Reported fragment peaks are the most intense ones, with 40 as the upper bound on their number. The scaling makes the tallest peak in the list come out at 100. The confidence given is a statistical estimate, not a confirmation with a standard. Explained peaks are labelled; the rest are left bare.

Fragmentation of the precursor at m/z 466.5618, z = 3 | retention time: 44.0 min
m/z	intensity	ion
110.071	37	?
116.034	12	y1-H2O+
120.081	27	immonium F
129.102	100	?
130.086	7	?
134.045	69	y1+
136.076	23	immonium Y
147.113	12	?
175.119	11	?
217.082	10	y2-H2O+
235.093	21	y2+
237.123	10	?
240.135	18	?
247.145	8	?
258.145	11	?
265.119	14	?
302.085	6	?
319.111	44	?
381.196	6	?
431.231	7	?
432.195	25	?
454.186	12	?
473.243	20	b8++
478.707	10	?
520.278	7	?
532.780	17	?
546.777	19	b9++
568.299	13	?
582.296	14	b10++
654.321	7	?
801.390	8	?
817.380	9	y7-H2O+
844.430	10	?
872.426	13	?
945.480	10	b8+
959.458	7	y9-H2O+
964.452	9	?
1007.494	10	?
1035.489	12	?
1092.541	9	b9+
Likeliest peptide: KYEAARPEFATD (fairly confident)
Chemical formula: C62H92N16O21 | Intensity explained: 36% | Bonds covered: 4 of 11 | Neutral mass: 1396.664 Da | Specificity: one end was not made by the enzyme

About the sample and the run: Protease used: trypsin. The peptide ions were fragmented by HCD; the mass spectrometer was Orbitrap Exploris 480.